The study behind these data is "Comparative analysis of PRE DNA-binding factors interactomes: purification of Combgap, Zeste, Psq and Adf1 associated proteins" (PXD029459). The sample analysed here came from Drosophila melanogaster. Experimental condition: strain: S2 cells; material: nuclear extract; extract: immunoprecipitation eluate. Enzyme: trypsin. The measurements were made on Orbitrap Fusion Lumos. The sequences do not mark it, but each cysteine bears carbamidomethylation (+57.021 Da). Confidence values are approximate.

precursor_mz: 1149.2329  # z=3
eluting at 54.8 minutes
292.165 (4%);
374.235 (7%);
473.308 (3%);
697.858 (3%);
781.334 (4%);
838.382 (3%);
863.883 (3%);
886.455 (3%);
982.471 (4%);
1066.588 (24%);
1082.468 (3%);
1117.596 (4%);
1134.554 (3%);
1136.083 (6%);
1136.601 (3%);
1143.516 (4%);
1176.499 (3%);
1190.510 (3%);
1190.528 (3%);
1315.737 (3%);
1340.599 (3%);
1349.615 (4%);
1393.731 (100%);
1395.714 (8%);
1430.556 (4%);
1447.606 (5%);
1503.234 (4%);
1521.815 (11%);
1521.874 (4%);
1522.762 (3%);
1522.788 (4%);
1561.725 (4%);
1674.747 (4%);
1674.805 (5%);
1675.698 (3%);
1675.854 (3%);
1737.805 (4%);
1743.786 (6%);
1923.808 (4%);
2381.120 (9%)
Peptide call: AEIQCTDKDDGTLNISYKPTEPGYYIVNLK - 90%
Mods: only the fixed ones
Molecular formula: C152H237N37O52S
Calculated monoisotopic mass: 3444.6759 Da
Precursor mass error: +0.3 ppm
Share of listed intensity explained: 62%
Peak labels:
ion	m/z
y3+	374.235
y4+	473.308
y9+	1066.588
y12+	1393.731
y13+	1521.815
y15++	886.455
b13+	1447.606
b14++	781.334
b15+	1674.747
b21++	1190.528
b16-H2O+	1743.786
b24-NH3++	1340.599
internal YK	292.165